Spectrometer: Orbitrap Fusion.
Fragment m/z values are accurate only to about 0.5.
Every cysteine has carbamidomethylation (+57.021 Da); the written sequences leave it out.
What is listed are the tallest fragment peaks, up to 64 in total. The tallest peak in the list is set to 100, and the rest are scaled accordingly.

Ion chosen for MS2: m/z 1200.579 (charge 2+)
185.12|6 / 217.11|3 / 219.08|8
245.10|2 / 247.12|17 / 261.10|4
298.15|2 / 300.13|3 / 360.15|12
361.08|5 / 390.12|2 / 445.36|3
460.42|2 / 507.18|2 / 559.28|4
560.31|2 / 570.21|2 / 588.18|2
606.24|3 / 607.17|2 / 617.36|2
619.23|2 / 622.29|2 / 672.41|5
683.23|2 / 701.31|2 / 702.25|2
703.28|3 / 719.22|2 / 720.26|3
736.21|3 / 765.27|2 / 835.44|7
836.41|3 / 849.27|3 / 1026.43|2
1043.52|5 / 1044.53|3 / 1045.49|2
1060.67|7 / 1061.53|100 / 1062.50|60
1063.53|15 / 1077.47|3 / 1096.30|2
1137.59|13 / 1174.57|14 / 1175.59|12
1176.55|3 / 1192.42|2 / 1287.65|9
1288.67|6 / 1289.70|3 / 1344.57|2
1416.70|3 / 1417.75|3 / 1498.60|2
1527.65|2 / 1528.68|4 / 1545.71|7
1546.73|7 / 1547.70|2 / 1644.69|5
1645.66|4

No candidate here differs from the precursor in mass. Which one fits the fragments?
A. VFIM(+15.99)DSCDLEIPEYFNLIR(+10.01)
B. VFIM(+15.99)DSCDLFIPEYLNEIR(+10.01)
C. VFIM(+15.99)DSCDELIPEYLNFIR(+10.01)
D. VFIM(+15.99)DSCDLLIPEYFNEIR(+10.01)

Select C (VFIM(+15.99)DSCDELIPEYLNFIR(+10.01)). Matched fragment ions of the b and y series: 13 for A, 9 for B, 16 for C and 8 for D.

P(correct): 0.99
Interpreted peaks:
1061.53  y8
1062.50  y8 isotope
247.12  b2
1174.57  y9
360.15  b3
1175.59  y9 isotope
1287.65  y10
219.08  a2
835.44  y6
185.12  y1
1288.67  y10 isotope
672.41  y5
1043.52  y8-H2O
559.28  y4
445.36  y3
836.41  y6 isotope
1416.70  y11
1077.47  y17++
622.29  b5
298.15  y2
507.18  b4